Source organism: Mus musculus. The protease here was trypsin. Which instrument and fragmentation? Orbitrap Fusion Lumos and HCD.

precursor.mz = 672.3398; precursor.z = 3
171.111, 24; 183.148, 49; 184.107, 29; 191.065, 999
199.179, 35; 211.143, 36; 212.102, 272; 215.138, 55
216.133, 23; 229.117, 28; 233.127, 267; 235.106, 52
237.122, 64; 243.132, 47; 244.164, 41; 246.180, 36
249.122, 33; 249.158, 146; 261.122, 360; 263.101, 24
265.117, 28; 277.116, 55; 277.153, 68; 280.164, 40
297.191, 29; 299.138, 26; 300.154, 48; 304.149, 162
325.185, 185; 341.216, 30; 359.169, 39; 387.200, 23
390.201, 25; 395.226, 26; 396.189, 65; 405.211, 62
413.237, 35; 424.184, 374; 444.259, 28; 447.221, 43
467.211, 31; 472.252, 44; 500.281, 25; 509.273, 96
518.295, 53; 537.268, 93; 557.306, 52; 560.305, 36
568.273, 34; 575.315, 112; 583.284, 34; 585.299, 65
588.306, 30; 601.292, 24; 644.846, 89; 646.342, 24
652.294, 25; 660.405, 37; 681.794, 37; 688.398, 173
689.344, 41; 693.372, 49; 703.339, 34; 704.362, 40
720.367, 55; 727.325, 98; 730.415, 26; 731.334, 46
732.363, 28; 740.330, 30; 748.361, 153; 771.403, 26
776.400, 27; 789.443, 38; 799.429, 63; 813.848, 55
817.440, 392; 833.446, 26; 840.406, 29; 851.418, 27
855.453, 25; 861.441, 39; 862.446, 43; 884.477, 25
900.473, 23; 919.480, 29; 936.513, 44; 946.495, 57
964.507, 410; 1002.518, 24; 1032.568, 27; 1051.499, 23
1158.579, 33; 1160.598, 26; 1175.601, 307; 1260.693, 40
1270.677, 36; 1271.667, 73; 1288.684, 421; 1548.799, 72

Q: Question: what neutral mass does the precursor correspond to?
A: A neutral mass of 2013.998 Da follows from (m/z − 1.00728) × 3.

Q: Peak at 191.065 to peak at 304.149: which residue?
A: The distance between the peaks is 113.084, which fits the residue mass of leucine or isoleucine (L/I), 113.084.

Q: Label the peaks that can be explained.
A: y2 (191.065), y3 (304.149), y4 (467.211), y6 (727.325), y7 (840.406), y9 (1051.499), b3 (405.211), b4 (518.295), b5 (575.315), b6 (688.398), b7 (817.440), b8 (964.507), b10 (1175.601), b10(2+) (588.306), b11 (1288.684), b11(2+) (644.846), b12(2+) (693.372), b13 (1548.799), b3-H2O (387.200), b4-H2O (500.281), b5-H2O (557.306), b7-H2O (799.429), b8-H2O (946.495), b10-NH3 (1158.579), b11-H2O (1270.677), b11-NH3 (1271.667), a6 (660.405), a7 (789.443), a8 (936.513), a11 (1260.693), internal LG (171.111), internal LP-CO (183.148), internal PN-CO (184.107), internal LP (211.143), internal PN (212.102), internal EL-CO (215.138), internal ID (229.117), internal PY-CO (233.127), internal EL (243.132), internal FE-CO (249.122), internal YI-CO (249.158), internal PY (261.122), internal FE (277.116), internal YI (277.153), internal ELG (300.154), internal PNL (325.185), internal FPN (359.169), internal FEL (390.201), internal ELGL (413.237), internal PYY (424.184), internal FELG (447.221), internal FPNL (472.252), internal LPYY (537.268), internal PNLPY (585.299), internal PYYID (652.294), internal PNLPYY (748.361)

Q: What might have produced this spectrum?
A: KFELGLEFPNLPYYIDG 99%